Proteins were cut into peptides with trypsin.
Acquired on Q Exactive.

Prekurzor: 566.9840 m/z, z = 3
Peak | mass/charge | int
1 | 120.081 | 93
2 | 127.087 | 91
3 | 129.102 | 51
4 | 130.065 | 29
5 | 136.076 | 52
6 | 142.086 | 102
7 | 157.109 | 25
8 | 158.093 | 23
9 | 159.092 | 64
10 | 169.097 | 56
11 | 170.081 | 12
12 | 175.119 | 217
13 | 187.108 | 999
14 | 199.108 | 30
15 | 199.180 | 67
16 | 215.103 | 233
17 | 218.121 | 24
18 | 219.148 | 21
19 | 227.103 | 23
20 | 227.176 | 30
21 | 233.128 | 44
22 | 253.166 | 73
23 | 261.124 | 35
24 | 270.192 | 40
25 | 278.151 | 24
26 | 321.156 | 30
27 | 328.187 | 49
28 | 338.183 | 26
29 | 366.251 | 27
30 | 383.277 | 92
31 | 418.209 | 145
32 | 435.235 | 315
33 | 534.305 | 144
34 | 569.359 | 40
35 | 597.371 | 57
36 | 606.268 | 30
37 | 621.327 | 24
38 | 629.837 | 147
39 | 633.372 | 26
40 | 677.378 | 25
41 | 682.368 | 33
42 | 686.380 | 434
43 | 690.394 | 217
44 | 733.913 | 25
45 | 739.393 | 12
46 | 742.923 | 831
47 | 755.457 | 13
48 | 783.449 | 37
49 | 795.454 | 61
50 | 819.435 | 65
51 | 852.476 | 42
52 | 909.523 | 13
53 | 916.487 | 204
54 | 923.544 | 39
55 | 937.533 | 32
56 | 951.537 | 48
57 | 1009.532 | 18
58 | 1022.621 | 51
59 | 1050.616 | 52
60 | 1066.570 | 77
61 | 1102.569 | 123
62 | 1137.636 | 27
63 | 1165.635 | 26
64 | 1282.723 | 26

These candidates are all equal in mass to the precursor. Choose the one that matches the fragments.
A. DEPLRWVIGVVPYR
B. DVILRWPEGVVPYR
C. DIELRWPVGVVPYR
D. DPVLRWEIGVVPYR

Candidate B. Matching b and y ions: 10 for A, 19 for B, 10 for C and 10 for D.

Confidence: very strong, 99%
Fragment ions:
187.108: a_2
742.923: y_12++
686.380: y_11++
435.235: y_3
215.103: b_2
175.119: y_1
690.394: y_6
916.487: y_8
629.837: y_10++
418.209: y_3-NH3
534.305: y_4
1102.569: y_9
383.277: internal-ILR
1066.570: b_9
199.180: internal-IL-CO
819.435: y_7
159.092: Imm-W
597.371: b_5
136.076: Imm-Y
328.187: b_3
233.128: internal-PY-CO
569.359: internal-ILRW
270.192: internal-LR
783.449: b_6
261.124: internal-PY
227.176: internal-IL
199.108: internal-PE-CO
321.156: y_2-NH3
1137.636: a_10
633.372: y_5
1165.635: b_10
338.183: y_2
733.913: y_12-H2O++
677.378: y_11-H2O++
157.109: y_1-H2O
621.327: y_10-NH3++
218.121: y_3++
227.103: internal-PE
158.093: y_1-NH3
755.457: a_6